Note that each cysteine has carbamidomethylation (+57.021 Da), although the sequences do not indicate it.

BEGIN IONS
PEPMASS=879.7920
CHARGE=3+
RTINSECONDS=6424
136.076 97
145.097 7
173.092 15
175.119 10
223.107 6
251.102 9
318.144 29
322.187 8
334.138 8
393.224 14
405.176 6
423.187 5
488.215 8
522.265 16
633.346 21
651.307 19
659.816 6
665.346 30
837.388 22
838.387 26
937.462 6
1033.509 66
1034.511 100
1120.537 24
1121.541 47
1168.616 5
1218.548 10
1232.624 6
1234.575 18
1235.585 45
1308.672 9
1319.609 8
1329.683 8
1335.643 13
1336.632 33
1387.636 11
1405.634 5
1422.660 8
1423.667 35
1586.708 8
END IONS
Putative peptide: LKYQVLDGEVYPPSVEQASVLM(+15.99)R (0.60); alternatively another sequence or form (0.40)
Precursor neutral mass: 2636.354 Da
Interpreted peaks: y1 175.119 | y11 1232.624 | y12 1329.683 | y12^2 665.346 | b11 1308.672 | y12-64^2 633.346 | immonium Y 136.076
Likely also present: ATYSTNSPVWEEAFR (2+), giving b2 173.092 | y2 322.187 | y3 393.224 | b4 423.187 | y4 522.265 | y5 651.307 | y6 837.388 | y8 1033.509 | y9 1120.537 | y12 1422.660

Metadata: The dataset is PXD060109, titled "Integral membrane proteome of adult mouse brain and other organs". The sample was taken from Mus musculus. Experimental condition: genotype: wild type; material: lung; extract: integral membrane fraction (carbonate-extracted); time: adult. Enzyme: trypsin.